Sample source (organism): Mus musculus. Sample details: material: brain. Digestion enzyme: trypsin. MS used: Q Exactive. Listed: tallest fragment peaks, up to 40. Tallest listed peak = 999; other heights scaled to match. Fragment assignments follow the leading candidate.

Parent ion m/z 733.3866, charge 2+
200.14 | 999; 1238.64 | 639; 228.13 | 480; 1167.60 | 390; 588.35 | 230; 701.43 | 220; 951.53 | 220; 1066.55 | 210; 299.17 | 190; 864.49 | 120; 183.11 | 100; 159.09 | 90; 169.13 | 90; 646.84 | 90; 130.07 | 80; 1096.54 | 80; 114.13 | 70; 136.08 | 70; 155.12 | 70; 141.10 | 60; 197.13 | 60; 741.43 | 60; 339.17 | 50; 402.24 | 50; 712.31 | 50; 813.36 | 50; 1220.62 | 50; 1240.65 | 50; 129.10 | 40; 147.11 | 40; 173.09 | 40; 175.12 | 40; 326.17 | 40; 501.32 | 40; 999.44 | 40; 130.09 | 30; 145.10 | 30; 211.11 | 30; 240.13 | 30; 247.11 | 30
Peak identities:
ion	m/z
y1 +R	175.12
y3 +NL	402.24
y4 +V	501.32
y5 +S	588.35
y6 +I	701.43
y7 +Y	864.49
y8 +S	951.53
y9 +D	1066.55
y10 +T	1167.60
y11 +A	1238.64
b2 +NI	228.13
b3 +A	299.17
y11-H2O	1220.62
b2-NH3	211.11
a2	200.14
int. AT-CO	145.10
int. AT	173.09
Imm-Y	136.08
Putative IDs:
- NIATDSYISVNLR [near certain, 99%]
Calculated mass: 1464.7573 Da | Precursor mass error: +0.9 ppm | Matched intensity: 76% | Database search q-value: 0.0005 | Source protein: Potassium voltage-gated channel subfamily V member 1 (Kcnv1, Q8BZN2) | Organism: Mus musculus | Order not shown by the fragments: N1-I2, N11-L12